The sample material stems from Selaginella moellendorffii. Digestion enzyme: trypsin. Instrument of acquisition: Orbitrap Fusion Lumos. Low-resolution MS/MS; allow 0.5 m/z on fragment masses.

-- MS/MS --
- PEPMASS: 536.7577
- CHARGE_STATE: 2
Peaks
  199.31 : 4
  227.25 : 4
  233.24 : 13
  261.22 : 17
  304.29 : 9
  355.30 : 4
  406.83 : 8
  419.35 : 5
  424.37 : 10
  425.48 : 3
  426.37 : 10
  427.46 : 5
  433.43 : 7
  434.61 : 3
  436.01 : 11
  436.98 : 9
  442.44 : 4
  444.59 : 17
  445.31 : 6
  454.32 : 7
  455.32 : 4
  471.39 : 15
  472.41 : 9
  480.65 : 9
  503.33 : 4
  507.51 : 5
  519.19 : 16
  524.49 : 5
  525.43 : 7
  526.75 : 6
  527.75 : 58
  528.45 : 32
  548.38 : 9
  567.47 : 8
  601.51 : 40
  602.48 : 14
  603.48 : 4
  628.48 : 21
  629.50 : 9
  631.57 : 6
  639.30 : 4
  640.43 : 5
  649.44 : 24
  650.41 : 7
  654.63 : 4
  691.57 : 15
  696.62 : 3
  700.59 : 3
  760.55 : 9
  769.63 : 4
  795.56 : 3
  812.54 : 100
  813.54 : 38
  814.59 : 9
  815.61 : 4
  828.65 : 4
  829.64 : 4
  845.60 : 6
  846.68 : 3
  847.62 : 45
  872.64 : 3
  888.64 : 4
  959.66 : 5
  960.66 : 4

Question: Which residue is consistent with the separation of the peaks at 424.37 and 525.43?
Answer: They sit 101.06 apart, and that matches threonine (T) (residue mass 101.05).

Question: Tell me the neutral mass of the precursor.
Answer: 1071.501 Da, calculated as (m/z − 1.00728) × 2.

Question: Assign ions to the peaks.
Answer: 233.24 (a_2) | 261.22 (b_2) | 406.83 (y_7++) | 424.37 (b_3) | 425.48 (b_3 M+1) | 433.43 (y_4) | 471.39 (y_8-H2O++) | 480.65 (y_8++) | 525.43 (b_4) | 527.75 (p-H2O++) | 548.38 (y_5) | 640.43 (b_5) | 649.44 (y_6) | 650.41 (y_6 M+1) | 812.54 (y_7) | 813.54 (y_7 M+1) | 959.66 (y_8)

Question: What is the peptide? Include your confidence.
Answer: IFYTDSNGR
Match confidence: 95%
Competing matches: none